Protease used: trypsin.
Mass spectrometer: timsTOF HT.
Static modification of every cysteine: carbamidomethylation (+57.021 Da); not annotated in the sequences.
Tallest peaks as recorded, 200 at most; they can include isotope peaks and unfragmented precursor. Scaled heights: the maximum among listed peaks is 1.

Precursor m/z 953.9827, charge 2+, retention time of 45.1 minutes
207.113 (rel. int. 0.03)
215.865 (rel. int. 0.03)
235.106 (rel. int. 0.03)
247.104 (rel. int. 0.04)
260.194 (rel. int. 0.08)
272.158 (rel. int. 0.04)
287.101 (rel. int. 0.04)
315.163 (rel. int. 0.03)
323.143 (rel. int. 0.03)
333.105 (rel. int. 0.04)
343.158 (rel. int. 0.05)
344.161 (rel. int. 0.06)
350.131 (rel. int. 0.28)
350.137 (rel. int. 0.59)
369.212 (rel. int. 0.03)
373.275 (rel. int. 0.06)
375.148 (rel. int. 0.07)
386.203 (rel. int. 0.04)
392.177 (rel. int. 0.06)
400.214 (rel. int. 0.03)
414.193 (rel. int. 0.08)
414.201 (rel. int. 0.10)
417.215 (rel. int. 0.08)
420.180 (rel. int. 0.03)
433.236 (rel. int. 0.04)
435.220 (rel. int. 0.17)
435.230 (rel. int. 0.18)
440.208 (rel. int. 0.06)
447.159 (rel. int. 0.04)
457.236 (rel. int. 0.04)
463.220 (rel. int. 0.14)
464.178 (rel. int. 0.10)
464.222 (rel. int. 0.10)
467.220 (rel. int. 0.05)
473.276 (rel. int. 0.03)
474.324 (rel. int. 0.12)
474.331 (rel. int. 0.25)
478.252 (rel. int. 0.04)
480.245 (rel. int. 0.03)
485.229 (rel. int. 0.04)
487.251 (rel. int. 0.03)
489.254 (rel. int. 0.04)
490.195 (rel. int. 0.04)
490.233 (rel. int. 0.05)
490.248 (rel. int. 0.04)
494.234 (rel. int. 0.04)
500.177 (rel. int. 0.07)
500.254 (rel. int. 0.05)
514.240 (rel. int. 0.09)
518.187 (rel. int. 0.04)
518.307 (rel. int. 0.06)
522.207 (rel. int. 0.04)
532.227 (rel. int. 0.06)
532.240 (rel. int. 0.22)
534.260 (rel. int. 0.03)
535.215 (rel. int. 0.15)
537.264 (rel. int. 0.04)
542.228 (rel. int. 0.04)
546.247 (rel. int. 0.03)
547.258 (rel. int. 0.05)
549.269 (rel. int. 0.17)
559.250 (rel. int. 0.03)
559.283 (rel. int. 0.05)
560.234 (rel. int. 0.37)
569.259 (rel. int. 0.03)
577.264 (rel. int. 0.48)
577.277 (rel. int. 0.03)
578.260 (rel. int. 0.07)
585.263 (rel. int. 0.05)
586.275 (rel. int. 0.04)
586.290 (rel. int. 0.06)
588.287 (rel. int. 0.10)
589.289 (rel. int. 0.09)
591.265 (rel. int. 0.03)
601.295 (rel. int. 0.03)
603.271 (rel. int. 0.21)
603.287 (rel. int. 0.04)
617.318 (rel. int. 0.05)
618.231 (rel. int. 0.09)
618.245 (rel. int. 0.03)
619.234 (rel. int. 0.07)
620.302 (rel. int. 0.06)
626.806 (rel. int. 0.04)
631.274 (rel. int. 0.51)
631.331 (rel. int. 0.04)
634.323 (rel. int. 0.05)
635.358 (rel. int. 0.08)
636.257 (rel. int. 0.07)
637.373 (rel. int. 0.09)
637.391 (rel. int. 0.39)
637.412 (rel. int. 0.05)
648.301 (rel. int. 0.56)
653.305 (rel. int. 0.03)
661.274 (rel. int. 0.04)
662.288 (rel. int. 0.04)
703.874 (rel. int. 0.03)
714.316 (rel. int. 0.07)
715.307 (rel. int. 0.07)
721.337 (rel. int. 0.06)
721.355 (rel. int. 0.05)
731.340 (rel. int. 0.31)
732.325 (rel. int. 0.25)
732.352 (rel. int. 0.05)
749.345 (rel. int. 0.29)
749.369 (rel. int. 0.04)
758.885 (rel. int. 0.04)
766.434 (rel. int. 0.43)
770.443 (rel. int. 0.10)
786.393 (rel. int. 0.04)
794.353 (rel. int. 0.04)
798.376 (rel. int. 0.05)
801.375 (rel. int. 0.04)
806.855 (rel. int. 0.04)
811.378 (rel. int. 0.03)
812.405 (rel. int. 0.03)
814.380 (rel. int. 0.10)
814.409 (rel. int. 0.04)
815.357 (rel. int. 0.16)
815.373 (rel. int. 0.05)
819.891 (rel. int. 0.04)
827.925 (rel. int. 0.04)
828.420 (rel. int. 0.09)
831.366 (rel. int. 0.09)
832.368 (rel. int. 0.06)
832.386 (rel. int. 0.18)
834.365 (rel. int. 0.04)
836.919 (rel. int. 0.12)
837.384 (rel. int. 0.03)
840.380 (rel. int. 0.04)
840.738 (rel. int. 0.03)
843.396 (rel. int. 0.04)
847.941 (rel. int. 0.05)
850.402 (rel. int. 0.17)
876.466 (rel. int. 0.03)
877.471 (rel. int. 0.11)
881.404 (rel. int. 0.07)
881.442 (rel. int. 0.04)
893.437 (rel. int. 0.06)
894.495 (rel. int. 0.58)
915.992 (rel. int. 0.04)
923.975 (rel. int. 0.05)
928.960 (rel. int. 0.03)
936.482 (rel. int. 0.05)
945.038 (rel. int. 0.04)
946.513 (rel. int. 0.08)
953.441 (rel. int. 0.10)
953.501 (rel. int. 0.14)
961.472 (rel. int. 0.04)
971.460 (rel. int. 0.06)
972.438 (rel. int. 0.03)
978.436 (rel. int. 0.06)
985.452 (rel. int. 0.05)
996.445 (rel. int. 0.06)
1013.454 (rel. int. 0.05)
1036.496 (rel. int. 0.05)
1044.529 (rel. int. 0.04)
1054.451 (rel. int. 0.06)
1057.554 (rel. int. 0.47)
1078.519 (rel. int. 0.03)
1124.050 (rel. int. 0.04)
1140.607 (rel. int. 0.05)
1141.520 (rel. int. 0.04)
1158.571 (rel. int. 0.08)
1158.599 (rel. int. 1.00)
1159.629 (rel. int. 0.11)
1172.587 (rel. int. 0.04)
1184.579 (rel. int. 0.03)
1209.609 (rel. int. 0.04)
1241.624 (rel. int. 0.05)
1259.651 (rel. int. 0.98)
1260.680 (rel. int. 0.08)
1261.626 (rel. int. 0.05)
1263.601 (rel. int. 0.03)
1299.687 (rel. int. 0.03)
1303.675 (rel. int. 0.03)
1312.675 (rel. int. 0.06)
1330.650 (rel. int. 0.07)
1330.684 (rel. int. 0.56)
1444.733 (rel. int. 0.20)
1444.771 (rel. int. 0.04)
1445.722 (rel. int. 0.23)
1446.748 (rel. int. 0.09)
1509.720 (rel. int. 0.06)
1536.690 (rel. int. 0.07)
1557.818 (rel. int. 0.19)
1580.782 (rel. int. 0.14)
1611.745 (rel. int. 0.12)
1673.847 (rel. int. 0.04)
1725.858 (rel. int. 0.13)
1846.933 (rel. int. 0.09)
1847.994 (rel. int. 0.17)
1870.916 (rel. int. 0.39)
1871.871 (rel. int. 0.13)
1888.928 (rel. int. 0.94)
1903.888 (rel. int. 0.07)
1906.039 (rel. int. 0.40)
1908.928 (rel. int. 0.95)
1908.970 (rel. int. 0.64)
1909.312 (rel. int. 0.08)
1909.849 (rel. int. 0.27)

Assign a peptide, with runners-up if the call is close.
{"YADLNATTYQEYTILK": 0.99}

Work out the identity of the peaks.
207.113 = a2 | 235.106 = b2 | 260.194 = y2 | 350.137 = b3 | 373.275 = y3 | 414.201 = internal ADLN | 435.220 = a4 | 463.220 = b4 | 474.331 = y4 | 549.269 = a5 | 559.250 = b5-H2O | 560.234 = b5-NH3 | 577.264 = b5 | 620.302 = a6 | 631.274 = b6-NH3 | 637.391 = y5 | 648.301 = b6 | 721.355 = a7 | 731.340 = b7-H2O | 732.325 = b7-NH3 | 749.345 = b7 | 766.434 = y6 | 827.925 = y14-H2O++ | 828.420 = y14-NH3++ | 832.386 = b8-H2O | 836.919 = y14++ | 850.402 = b8 | 876.466 = y7-H2O | 877.471 = y7-NH3 | 894.495 = y7 | 996.445 = b9-NH3 | 1013.454 = b9 | 1057.554 = y8 | 1140.607 = y9-H2O | 1141.520 = b10 | 1158.599 = y9 | 1241.624 = y10-H2O | 1259.651 = y10 | 1312.675 = y11-H2O | 1330.684 = y11 | 1444.733 = y12 | 1557.818 = y13 | 1725.858 = y15-H2O

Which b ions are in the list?
b2, b3, b4, b5, b6, b7, b8, b9 and b10.